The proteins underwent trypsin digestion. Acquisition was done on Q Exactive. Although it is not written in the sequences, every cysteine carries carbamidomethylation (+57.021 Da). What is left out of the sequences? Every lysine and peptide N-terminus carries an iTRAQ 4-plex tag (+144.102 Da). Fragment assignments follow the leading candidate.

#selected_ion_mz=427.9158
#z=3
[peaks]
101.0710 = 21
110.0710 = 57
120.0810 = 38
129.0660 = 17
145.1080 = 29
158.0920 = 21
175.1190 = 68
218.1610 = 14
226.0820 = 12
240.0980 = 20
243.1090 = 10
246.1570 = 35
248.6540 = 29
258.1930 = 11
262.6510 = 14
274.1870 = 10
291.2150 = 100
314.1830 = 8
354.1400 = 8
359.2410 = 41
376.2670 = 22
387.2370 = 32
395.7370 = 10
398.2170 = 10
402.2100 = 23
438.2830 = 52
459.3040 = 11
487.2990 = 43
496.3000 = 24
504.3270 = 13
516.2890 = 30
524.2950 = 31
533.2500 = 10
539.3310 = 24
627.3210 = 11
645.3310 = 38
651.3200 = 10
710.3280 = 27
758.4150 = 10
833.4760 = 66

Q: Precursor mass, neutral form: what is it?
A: 1280.726 Da, calculated as (m/z − 1.00728) × 3.

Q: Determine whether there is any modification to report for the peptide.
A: No.

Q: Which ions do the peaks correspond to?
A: 291.2150 = y1, 438.2830 = y2, 539.3310 = y3, 246.1570 = b1, 359.2410 = b2, 487.2990 = b3, 274.1870 = y1-NH3, 218.1610 = a1, 459.3040 = a3, 101.0710 = Imm-Q, 120.0810 = Imm-F, 145.1080 = tag ion

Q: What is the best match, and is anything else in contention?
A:
1. TLQQQTFK [0.99]

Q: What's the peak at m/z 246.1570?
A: Ion b1 is the peak at m/z 246.1570: the first residue (T), charge 1+.

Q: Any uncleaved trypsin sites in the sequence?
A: None present.